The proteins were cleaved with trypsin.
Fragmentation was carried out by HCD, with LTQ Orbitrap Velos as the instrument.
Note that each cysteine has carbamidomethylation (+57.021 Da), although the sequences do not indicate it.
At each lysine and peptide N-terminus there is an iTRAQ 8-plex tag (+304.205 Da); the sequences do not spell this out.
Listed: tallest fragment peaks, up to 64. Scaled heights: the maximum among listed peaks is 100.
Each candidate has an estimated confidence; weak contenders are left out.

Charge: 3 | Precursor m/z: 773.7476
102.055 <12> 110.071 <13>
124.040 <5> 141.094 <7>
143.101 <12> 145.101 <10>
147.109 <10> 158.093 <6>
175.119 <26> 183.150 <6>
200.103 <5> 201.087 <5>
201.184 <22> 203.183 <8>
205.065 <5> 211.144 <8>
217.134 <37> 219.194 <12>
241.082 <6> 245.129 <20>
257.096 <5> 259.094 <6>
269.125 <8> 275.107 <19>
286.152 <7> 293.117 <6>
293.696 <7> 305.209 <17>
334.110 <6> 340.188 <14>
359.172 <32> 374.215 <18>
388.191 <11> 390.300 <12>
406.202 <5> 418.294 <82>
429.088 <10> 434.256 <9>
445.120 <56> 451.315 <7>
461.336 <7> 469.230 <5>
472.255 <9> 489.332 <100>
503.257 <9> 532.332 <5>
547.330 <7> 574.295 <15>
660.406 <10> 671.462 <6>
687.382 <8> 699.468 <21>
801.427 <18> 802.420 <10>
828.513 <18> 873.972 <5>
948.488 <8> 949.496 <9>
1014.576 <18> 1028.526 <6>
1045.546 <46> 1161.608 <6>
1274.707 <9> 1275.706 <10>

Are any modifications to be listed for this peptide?
Affirmative: oxidation on M8.

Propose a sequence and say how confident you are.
{"IAPLEEGM[+15.9949]LPFNLAEAQR": "confident, 99%"}

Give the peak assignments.
175.12 = y1, 374.22 = y3, 503.26 = y4, 574.30 = y5, 687.38 = y6, 801.43 = y7, 948.49 = y8, 1045.55 = y9, 418.29 = b1, 489.33 = b2, 699.47 = b4, 828.51 = b5, 1014.58 = b7, 1161.61 = b8, 1274.71 = b9, 158.09 = y1-NH3, 286.15 = y2-NH3, 1028.53 = y9-NH3, 390.30 = a1, 461.34 = a2, 183.15 = int(PL-CO), 200.10 = int(AQ), 201.09 = int(AE), 205.07 = int(GM[+15.9949]), 211.14 = int(PL), 217.13 = int(PF-CO), 241.08 = int(EE-H2O), 245.13 = int(PF), 259.09 = int(EE), 334.11 = int(EGM[+15.9949]), 340.19 = int(PLE), 359.17 = int(PFN), 469.23 = int(PLEE), 472.26 = int(LPFN), 102.06 = E immonium, 305.21 = intact tag, 802.42 = y7 iso1, 949.50 = y8 iso1, 1275.71 = b9 iso1